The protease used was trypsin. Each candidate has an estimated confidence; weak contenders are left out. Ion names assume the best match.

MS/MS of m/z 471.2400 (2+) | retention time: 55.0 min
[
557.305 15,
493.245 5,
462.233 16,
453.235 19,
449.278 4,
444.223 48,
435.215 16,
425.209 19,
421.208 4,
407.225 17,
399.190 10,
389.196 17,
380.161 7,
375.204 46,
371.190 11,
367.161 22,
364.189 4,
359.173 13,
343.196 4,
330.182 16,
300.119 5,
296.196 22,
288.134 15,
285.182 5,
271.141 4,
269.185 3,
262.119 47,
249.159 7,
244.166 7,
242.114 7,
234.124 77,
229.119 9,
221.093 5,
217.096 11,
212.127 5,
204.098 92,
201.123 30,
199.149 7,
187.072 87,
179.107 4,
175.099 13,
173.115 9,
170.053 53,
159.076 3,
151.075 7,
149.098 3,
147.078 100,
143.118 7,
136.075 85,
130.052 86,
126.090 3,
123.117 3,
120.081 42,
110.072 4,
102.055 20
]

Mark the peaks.
immonium F 120.081, y1-NH3 130.052, immonium Y 136.075, y1 147.078, y2-NH3 187.072, internal-LS 201.123, y2 204.098, internal-YG 221.093, a2 234.124, b2 262.119, internal-SLY 364.189, y3 367.161, b3 375.204, internal-SLYG 421.208, b4-H2O 444.223, b4 462.233, b5-H2O 557.305

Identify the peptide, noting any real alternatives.
NFLSLYGQ (prob. 0.98)

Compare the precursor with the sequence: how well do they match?
Calculation gives m/z 471.2400, hence an error of 0.0 ppm.

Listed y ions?
y1, y2 and y3.